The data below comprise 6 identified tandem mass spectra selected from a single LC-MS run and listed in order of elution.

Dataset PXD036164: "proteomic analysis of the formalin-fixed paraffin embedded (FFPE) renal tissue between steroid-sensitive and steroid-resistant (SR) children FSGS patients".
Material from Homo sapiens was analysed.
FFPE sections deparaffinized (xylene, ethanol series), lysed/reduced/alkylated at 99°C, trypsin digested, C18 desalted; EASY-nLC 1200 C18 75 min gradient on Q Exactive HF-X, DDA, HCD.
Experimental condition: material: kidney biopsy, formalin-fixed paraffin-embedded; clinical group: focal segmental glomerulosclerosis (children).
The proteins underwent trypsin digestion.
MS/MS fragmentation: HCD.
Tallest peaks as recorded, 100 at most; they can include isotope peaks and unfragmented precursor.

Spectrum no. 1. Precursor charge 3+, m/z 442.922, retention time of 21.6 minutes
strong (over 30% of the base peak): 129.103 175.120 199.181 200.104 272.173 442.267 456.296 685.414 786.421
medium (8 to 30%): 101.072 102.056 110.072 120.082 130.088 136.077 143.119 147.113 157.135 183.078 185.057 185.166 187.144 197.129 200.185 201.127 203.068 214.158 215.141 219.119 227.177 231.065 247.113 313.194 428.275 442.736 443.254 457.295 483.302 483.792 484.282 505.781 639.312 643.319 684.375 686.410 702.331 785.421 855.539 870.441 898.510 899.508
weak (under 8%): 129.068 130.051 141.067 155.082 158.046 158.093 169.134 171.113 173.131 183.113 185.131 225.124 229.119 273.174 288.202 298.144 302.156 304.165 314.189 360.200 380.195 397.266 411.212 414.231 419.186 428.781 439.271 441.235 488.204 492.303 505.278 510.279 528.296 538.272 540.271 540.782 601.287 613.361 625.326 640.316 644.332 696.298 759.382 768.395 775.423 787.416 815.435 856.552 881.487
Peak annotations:
m/z 175.120: y_1+ +R
m/z 272.173: y_2+ +P
m/z 456.296: y_4+ +LA
m/z 185.131: b_2+ +AL
m/z 158.093: y_1-NH3+
m/z 439.271: y_4-NH3+
m/z 157.135: a_2+
m/z 214.158: a_3+
m/z 273.174: y_2+ M+1
m/z 457.295: y_4+ M+1
Assignment: ALGTAADLGTLAPR - highly likely, 90%
Calculated monoisotopic mass: 1325.7303 Da

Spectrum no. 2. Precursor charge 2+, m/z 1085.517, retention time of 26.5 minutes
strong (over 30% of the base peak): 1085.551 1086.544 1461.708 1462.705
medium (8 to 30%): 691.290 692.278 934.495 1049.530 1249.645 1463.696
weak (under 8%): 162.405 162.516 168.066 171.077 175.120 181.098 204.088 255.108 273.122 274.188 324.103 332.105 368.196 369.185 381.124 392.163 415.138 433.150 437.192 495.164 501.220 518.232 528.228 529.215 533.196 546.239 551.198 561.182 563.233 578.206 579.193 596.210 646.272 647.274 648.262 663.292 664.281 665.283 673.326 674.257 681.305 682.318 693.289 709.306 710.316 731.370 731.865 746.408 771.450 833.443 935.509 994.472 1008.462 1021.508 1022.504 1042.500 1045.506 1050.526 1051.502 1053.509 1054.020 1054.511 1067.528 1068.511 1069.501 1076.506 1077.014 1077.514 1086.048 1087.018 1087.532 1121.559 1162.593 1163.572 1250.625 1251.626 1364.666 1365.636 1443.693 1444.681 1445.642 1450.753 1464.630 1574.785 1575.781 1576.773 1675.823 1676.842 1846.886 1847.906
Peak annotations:
m/z 175.120: y_1+ +R
m/z 274.188: y_2+ +V
m/z 746.408: y_7+
m/z 833.443: y_8+ +S
m/z 934.495: y_9+ +T
m/z 1049.530: y_10+ +D
m/z 1162.593: y_11+ +I
m/z 1249.645: y_12+ +S
m/z 1364.666: y_13+ +D
m/z 1461.708: y_14+ +P
m/z 731.370: y_14++
m/z 1574.785: y_15+ +I
m/z 1675.823: y_16+ +T
m/z 1846.886: y_18+ +GN
m/z 324.103: b_2+ +YC(+57.02)
m/z 381.124: b_3+ +G
m/z 495.164: b_4+ +N
m/z 596.210: b_5+ +T
m/z 709.306: b_6+ +I
m/z 1443.693: y_14-H2O+
m/z 1444.681: y_14-NH3+
m/z 578.206: b_5-H2O+
m/z 579.193: b_5-NH3+
m/z 691.290: b_6-H2O+
m/z 692.278: b_6-NH3+
m/z 681.305: a_6+
m/z 1076.506: precursor-H2O++
m/z 255.108: int. GNT-H2O
m/z 273.122: int. GNT
m/z 332.105: int. C(+57.02)GN
m/z 433.150: int. C(+57.02)GNT
m/z 528.228: int. PDSID
m/z 731.865: y_14++ M+1
m/z 1050.526: y_10+ M+1
m/z 1077.014: precursor-H2O++ M+1
m/z 1077.514: precursor-H2O++ M+2
m/z 1462.705: y_14+ M+1
m/z 1463.696: y_14+ M+2
m/z 1575.781: y_15+ M+1
m/z 1576.773: y_15+ M+2
Assignment: YC(+57.02)GNTIPDSIDTSSNTAVVR - almost certain, 99%
Calculated monoisotopic mass: 2169.0008 Da

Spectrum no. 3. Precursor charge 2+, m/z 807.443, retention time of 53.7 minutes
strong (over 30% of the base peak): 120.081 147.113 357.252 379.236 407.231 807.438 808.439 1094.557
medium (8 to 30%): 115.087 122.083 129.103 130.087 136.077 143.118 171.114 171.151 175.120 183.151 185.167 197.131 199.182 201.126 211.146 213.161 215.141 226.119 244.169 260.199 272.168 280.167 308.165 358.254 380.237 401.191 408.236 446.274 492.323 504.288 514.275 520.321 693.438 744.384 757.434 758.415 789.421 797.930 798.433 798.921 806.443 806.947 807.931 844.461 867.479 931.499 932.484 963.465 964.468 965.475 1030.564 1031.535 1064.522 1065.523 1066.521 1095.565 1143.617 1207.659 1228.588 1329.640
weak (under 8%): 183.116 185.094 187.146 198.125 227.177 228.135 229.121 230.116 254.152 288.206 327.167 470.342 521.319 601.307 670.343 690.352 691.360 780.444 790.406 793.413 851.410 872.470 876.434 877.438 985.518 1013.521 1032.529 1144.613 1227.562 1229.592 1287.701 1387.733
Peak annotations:
m/z 147.113: y_1+ +K
m/z 244.169: y_2+ +P
m/z 357.252: y_3+ +L
m/z 504.288: y_4+ +M(+15.99)
m/z 757.434: y_7+ +PGV
m/z 844.461: y_8+ +S
m/z 931.499: y_9+ +S
m/z 1094.557: y_10+ +Y
m/z 1207.659: y_11+ +I
m/z 308.165: b_3+ +(-17.03)-QPV
m/z 407.231: b_4+ +V
m/z 520.321: b_5+ +I
m/z 129.103: y_1-H2O+
m/z 130.087: y_1-NH3+
m/z 693.438: y_7-CH4SO+
m/z 1030.564: y_10-CH4SO+
m/z 280.167: a_3+
m/z 379.236: a_4+
m/z 492.323: a_5+
m/z 798.433: precursor-H2O++
m/z 798.921: precursor-NH3++
m/z 807.438: precursor++
m/z 254.152: int. PGV
m/z 401.191: int. PGVM(+15.99)
m/z 514.275: int. PGVM(+15.99)L
m/z 136.077: immonium Y
m/z 358.254: y_3+ M+1
m/z 380.237: a_4+ M+1
m/z 408.236: b_4+ M+1
m/z 521.319: b_5+ M+1
m/z 1095.565: y_10+ M+1
Assignment: (-17.03)-QPVVIYSSPGVM(+15.99)LPK - almost certain, 99%
Calculated monoisotopic mass: 1612.8535 Da

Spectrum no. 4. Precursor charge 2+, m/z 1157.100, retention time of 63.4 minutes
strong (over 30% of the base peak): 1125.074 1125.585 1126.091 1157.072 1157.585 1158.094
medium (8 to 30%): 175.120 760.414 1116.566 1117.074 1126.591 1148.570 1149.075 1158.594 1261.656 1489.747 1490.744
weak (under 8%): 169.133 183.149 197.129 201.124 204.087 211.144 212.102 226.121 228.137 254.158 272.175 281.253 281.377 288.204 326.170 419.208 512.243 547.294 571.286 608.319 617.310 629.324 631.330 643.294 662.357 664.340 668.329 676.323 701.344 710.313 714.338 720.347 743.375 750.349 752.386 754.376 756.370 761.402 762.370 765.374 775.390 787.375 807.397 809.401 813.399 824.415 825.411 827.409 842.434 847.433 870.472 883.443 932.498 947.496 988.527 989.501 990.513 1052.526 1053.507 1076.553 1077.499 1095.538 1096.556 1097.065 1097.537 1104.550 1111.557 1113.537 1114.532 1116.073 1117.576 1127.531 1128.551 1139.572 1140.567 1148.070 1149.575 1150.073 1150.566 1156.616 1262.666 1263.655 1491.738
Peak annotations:
m/z 175.120: y_1+ +R
m/z 824.415: y_6+
m/z 1052.526: y_8+ +ID
m/z 254.158: b_2+ +RP
m/z 870.472: b_7+
m/z 1261.656: b_10+ +YLD
m/z 631.330: b_10++
m/z 1489.747: b_12+ +ID
m/z 809.401: b_13++ +Q
m/z 419.208: y_3-NH3+
m/z 807.397: y_6-NH3+
m/z 1148.070: precursor-H2O++
m/z 1148.570: precursor-NH3++
m/z 825.411: y_6+ M+1
m/z 1149.075: precursor-NH3++ M+1
m/z 1149.575: precursor-NH3++ M+2
m/z 1150.073: precursor-NH3++ M+3
m/z 1262.666: b_10+ M+1
m/z 1490.744: b_12+ M+1
m/z 1491.738: b_12+ M+2
Assignment: RPVLFQEYLDIDQM(+15.99)IFNR - highly likely, 90%
Calculated monoisotopic mass: 2312.1623 Da

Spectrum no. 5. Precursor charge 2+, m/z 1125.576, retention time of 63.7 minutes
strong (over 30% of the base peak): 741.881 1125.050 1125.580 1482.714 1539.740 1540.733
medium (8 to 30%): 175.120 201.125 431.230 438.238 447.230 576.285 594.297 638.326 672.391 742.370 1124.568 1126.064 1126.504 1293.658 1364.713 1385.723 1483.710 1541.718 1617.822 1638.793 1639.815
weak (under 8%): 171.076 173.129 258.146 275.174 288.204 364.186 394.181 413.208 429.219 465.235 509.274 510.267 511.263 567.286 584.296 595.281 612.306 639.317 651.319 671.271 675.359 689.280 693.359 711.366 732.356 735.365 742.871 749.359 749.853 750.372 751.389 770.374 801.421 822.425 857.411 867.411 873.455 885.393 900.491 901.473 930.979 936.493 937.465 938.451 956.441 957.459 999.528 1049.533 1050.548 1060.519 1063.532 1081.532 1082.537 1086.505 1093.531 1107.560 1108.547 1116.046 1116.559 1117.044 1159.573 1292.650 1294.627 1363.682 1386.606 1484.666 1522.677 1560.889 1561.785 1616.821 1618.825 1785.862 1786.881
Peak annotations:
m/z 175.120: y_1+ +R
m/z 431.230: y_4+ +NAA
m/z 672.391: y_7+ +GAL
m/z 801.421: y_8+ +E
m/z 900.491: y_9+ +V
m/z 1159.573: y_11+ +C(+57.02)V
m/z 693.359: y_13++ +PE
m/z 1482.714: y_14+ +P
m/z 741.881: y_14++
m/z 1539.740: y_15+ +G
m/z 770.374: y_15++
m/z 1638.793: y_16+ +V
m/z 1785.862: y_17+ +F
m/z 201.125: b_2+ +TV
m/z 364.186: b_3+ +Y
m/z 465.235: b_4+ +T
m/z 612.306: b_5+ +F
m/z 711.366: b_6+ +V
m/z 447.230: b_4-H2O+
m/z 594.297: b_5-H2O+
m/z 750.372: b_7-H2O+
m/z 173.129: a_2+
m/z 1483.710: y_14+ M+1
m/z 1540.733: y_15+ M+1
Assignment: TVYTFVGPPEC(+57.02)VVEGALNAAR - almost certain, 99%
Calculated monoisotopic mass: 2249.1151 Da

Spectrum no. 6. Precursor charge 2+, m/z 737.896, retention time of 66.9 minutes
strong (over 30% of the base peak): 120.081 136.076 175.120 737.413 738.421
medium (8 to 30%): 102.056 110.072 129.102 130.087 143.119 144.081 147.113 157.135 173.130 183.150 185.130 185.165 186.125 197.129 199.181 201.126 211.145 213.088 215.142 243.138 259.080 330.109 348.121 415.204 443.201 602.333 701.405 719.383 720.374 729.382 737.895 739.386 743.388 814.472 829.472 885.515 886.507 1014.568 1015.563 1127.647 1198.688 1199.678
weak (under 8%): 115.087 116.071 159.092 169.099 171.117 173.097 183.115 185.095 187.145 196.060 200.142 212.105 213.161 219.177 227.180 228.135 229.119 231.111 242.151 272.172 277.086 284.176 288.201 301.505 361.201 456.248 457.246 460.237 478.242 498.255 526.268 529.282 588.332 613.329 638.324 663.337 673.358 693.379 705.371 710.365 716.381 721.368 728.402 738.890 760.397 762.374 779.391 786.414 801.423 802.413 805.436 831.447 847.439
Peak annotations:
m/z 175.120: y_1+ +R
m/z 361.201: y_2+ +W
m/z 602.333: y_4+ +QL
m/z 701.405: y_5+ +V
m/z 885.515: y_7+ +AI
m/z 1014.568: y_8+ +E
m/z 1127.647: y_9+ +L
m/z 1198.688: y_10+ +A
m/z 673.358: y_11++ +M(+15.99)
m/z 277.086: b_2+ +EM(+15.99)
m/z 348.121: b_3+ +A
m/z 457.246: y_3-NH3+
m/z 213.088: b_2-CH4SO+
m/z 330.109: b_3-H2O+
m/z 443.201: b_4-H2O+
m/z 710.365: b_7-CH4SO+
m/z 102.056: a_1+
m/z 729.382: precursor-NH3++
m/z 159.092: immonium W
m/z 1015.563: y_8+ M+1
Assignment: EM(+15.99)ALEAIVQLWR - almost certain, 99%
Calculated monoisotopic mass: 1473.7650 Da